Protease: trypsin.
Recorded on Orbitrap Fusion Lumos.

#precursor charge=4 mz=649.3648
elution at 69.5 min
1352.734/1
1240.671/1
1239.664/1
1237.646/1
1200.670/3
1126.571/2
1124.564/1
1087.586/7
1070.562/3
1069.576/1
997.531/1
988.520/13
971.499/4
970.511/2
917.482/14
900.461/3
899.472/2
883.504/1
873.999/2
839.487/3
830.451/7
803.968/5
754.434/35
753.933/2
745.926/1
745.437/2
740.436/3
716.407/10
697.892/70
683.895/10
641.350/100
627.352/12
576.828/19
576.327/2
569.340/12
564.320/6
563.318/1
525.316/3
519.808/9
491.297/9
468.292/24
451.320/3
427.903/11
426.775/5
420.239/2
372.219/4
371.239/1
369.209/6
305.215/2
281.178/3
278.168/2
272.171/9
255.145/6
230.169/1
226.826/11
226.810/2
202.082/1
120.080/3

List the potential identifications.
[TMTpro]-DK[TMTpro]EGNEIIVASNFTPVPR
Certainty: high, 99%
Close rivals: n/a

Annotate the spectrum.
mz,ion
272.17,y2
371.24,y3
468.29,y4
569.34,y5
716.41,y6
830.45,y7
917.48,y8
988.52,y9
1087.59,y10
1200.67,y11
420.24,b1
426.78,b2++
491.30,b3++
519.81,b4++
576.83,b5++
641.35,b6++
697.89,b7++
754.43,b8++
803.97,b9++
839.49,b10++
255.15,y2-NH3
899.47,y8-H2O
900.46,y8-NH3
970.51,y9-H2O
971.50,y9-NH3
1069.58,y10-H2O
1070.56,y10-NH3
745.93,b8-NH3++
874.00,b11-H2O++
202.08,internal SN
120.08,imm. F
305.22,intact tag

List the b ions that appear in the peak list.
b1, b2, b3, b4, b5, b6, b7, b8, b9 and b10.